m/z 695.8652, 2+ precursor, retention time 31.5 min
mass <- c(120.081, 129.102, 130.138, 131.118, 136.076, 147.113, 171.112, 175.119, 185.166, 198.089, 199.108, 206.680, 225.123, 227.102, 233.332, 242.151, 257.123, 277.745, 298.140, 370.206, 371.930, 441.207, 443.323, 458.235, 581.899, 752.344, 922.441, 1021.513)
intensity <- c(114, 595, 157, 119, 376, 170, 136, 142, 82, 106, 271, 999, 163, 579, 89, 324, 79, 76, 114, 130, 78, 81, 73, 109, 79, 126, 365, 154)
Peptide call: IQQVGIYMGPER (prob. 0.90)
Chemical formula: C61H99N17O18S | Calculated mass: 1389.7075 Da | Error: +6.0 ppm | Cleavages seen: 6 of 11 | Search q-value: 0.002 | Order not shown by the fragments: I1-Q2, G5-I6, Y7-M8, G9-E11
Peak labels:
175.119  y1
458.235  y4
752.344  y6
922.441  y8
1021.513  y9
242.151  b2
370.206  b3
441.207  y4-NH3
225.123  b2-NH3
136.076  immonium Y

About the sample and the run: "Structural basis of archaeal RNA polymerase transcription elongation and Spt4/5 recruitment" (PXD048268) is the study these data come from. The sample was obtained from Pyrococcus furiosus. Sample conditions: material: His-tag affinity eluate from cell lysate; genotype: His-tagged rpoD (RNA polymerase subunit D); treatment: pulldown bait: His-tagged RNA polymerase; time: 12 hours growth; medium: half-strength SME with yeast extract, peptone, pyruvate; setting: 95 °C, anaerobic. Proteolysis: trypsin. Acquisition was done on Q Exactive HF.